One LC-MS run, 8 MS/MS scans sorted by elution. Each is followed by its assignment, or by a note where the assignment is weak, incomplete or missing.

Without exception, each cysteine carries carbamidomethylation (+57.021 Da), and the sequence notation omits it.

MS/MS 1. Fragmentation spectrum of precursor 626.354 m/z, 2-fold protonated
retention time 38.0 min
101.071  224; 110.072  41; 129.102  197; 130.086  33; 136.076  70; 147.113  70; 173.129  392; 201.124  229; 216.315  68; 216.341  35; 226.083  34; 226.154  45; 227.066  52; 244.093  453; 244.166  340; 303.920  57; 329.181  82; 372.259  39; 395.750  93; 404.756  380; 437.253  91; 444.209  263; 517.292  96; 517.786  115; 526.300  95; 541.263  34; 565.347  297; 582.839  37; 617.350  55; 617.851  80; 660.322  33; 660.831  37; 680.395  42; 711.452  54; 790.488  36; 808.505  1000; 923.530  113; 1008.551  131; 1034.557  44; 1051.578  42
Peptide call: SLQDPPNKKPK
Estimated probability: 99%
From protein: UDP-glucose 6-dehydrogenase (Ugdh, O70475)
Organism: Mus musculus
Measured neutral mass: 1250.693 Da
Cleavage: one end was not made by the enzyme
Assigned peaks:
mz,ion
808.505,y7
244.093,internal QD
173.129,a2
404.756,y7^2
244.166,y2
565.347,internal PPNKK
444.209,b4
201.124,b2
101.071,imm. Q
129.102,y1-H2O
1008.551,b9
517.786,y9-NH3^2
923.530,y8
517.292,y9-H2O^2
526.300,y9^2
437.253,internal PPNK
329.181,b3
617.851,precursor-H2O^2 13C
147.113,y1
617.350,precursor-H2O^2
711.452,y6
226.154,y2-H2O
1034.557,y9-NH3
372.259,y3
582.839,y10^2
541.263,b5
130.086,y1-NH3

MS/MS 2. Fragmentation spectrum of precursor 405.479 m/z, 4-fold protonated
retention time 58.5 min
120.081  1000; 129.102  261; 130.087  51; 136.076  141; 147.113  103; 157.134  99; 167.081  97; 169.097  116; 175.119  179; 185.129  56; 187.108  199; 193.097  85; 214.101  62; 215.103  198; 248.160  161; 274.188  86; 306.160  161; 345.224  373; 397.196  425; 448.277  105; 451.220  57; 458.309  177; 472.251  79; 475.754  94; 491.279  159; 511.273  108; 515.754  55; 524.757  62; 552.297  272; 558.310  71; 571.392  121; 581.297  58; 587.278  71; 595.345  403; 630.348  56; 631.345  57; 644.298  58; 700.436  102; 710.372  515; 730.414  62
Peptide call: FTRVDN[+0.9840]GKELIAVR
Estimated probability: 95%
From protein: Fatty acid-binding protein, intestinal (Fabp2, P55050)
Organism: Mus musculus
Measured neutral mass: 1617.887 Da
Assigned peaks:
mz,ion
120.081,imm. F
345.224,y3
175.119,y1
458.309,y4
491.279,y13^3
571.392,y5
700.436,y6
274.188,y2
472.251,internal TRVD
558.310,y10^2
524.757,b9^2
581.297,b10^2
515.754,b9-H2O^2

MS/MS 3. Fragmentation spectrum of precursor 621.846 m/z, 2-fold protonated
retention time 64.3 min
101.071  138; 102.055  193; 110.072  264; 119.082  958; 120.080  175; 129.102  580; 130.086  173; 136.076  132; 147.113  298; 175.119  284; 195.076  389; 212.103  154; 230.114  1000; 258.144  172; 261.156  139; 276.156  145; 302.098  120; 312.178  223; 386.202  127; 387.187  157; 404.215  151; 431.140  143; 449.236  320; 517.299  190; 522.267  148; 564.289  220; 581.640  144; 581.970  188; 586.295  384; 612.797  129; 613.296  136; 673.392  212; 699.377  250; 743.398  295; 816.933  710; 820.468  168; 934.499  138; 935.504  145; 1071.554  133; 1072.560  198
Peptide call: GVEHVVVYVNK
Estimated probability: 60%
Measured neutral mass: 1241.677 Da
Assigned peaks:
mz,ion
129.102,a2
147.113,y1
110.072,imm. H
102.055,imm. E
130.086,y1-NH3
258.144,a3
522.267,b5
261.156,y2
136.076,imm. Y

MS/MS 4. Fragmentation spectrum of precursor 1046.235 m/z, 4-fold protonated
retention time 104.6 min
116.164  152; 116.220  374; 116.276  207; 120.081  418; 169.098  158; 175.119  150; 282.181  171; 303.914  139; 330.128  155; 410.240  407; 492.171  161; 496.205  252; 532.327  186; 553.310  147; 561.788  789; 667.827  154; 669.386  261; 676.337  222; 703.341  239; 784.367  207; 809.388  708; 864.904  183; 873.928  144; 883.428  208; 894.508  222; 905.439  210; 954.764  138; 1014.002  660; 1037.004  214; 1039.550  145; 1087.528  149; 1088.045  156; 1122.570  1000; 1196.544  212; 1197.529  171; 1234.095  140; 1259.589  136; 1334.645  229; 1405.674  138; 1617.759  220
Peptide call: ANGEVNPHYDGTFLFDNDFPALQPDAPDPGPSDHPLFR as its M+2 isotope
Estimated probability: 45%
Other candidates: AN[+0.9840]GEVNPHYDGTFLFDNDFPALQPDAPDPGPSDHPLFR as its M+1 isotope, 35%; ANGEVN[+0.9840]PHYDGTFLFDNDFPALQPDAPDPGPSDHPLFR as its M+1 isotope, 5%
Either deamidation, or the instrument picked a heavier isotope.
From protein: Galactose-1-phosphate uridylyltransferase (Galt, Q03249)
Organism: Mus musculus
Measured neutral mass: 4180.911 Da (M+2 peak)
Assigned peaks for the first candidate:
mz,ion
1122.570,y10
561.788,y10^2
809.388,y15^2
1014.002,y19^2
120.081,imm. F
410.240,internal PALQ
669.386,y5
496.205,internal PDAPD
703.341,y13^2
1334.645,y12
676.337,y19^3
1617.759,y15
532.327,y4
864.904,y16-NH3^2
282.181,internal PAL
492.171,internal FDND
169.098,internal PA
667.827,y12^2
175.119,y1
1087.528,y20^2
1405.674,y13
1259.589,y23^2

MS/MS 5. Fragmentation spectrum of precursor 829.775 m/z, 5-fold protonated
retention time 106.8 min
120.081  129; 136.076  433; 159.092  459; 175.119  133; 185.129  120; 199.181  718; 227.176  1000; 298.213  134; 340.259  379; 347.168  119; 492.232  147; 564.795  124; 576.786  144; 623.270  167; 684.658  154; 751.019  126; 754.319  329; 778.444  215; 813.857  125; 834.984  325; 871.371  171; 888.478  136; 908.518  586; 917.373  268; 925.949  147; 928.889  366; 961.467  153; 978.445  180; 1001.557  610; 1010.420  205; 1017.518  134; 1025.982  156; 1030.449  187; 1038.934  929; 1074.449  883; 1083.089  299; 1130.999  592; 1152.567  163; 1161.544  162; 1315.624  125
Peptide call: RLEEAHKAQQYYFDAAEAEAWMSEQELYMMSEEK as its M+3 isotope
Estimated probability: 90%
From protein: Spectrin beta chain, non-erythrocytic 1 (Sptbn1, Q62261)
Organism: Mus musculus
Measured neutral mass: 4143.839 Da (M+3 peak)
Assigned peaks:
mz,ion
159.092,imm. W
136.076,imm. Y
754.319,y6
917.373,y7
1030.449,y8
623.270,y5
1161.544,b20^2
1025.982,b17^2
961.467,b16^2
492.232,y4
925.949,b15^2
120.081,imm. F
751.019,b19^3

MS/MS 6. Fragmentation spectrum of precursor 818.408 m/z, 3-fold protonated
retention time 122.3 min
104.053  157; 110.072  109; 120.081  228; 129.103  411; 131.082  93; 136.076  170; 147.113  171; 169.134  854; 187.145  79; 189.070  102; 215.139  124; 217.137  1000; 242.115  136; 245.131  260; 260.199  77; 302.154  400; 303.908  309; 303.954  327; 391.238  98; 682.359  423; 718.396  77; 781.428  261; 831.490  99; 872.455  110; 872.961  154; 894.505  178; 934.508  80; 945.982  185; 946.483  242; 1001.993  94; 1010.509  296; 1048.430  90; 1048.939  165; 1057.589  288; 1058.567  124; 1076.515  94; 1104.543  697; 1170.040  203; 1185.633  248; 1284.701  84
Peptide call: IMGMEFSEDKVQYLVYQMLK as its M+1 isotope
Estimated probability: 99%
From protein: Mitogen-activated protein kinase 13 (Mapk13, Q9Z1B7)
Organism: Mus musculus
Measured neutral mass: 2452.202 Da (M+1 peak)
Assigned peaks:
mz,ion
217.137,a2
1104.543,y18^2
682.359,y5
129.103,y1-H2O
302.154,b3
1010.509,y16^2
1057.589,y8
781.428,y6
245.131,b2
1185.633,y9
946.483,y15^2 13C
120.081,imm. F
945.982,y15^2
894.505,y7
147.113,y1
136.076,imm. Y
104.053,imm. M
872.961,y14^2 13C
872.455,y14^2
189.070,internal MG
391.238,y3
1001.993,y16-NH3^2
1284.701,y10
260.199,y2

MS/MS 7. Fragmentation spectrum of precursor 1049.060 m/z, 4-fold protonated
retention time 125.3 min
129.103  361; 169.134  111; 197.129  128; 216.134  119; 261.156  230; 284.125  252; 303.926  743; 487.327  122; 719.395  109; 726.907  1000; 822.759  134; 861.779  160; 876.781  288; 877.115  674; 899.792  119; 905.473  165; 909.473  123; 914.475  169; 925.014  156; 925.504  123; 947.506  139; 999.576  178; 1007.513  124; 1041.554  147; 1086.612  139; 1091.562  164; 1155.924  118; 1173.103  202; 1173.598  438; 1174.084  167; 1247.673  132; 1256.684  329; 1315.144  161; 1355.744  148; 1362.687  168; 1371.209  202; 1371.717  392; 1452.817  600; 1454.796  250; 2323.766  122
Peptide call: SKESDIMTTN[+0.9840]GVIHVVDKLLYPADIPVGNDQLLELLNK
Estimated probability: 45%
Measured neutral mass: 4192.211 Da
Assigned peaks:
mz,ion
726.907,y13^2
877.115,b24^3 13C
1452.817,y13
1173.598,b21^2 13C
1371.717,b25^2 13C
129.103,y1-H2O
1256.684,y11
876.781,b24^3
284.125,internal PAD
261.156,y2
1371.209,b25^2
1173.103,b21^2
914.475,b25^3
1362.687,b25-NH3^2
1091.562,b20^2
925.014,y17^2
1355.744,y12
197.129,internal PV
487.327,y4
216.134,b2
169.134,internal PV-CO

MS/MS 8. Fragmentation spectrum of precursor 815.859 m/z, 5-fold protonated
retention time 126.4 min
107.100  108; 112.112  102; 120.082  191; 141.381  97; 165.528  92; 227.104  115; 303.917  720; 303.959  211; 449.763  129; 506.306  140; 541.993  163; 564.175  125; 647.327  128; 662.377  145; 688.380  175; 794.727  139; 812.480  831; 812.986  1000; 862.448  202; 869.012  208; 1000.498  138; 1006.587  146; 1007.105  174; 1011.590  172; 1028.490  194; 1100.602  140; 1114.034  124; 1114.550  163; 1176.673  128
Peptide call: GRFDVLPLLLQANGNDPELFQIPPELVLEVPIRHPK as its M+1 isotope
Estimated probability: 50%
Other candidates: GRFDVLPLLLQAN[+0.9840]GNDPELFQIPPELVLEVPIRHPK, 5%
Either deamidation, or the instrument picked a heavier isotope.
Measured neutral mass: 4074.259 Da (M+1 peak)
Assigned peaks for the first candidate:
mz,ion
812.986,y14^2 13C
812.480,y14^2
869.012,y15^2
862.448,b16^2
120.082,imm. F
688.380,b6
1011.590,b9
541.993,y14^3
1006.587,y17^2
506.306,b9^2
449.763,b8^2

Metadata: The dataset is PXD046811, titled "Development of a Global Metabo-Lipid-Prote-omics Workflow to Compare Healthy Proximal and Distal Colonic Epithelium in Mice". Sampled organism(s): Mus musculus. Experimental condition: genotype: wild type; health: healthy. enzyme=trypsin. Instrument: Q Exactive HF-X (fragmentation by HCD).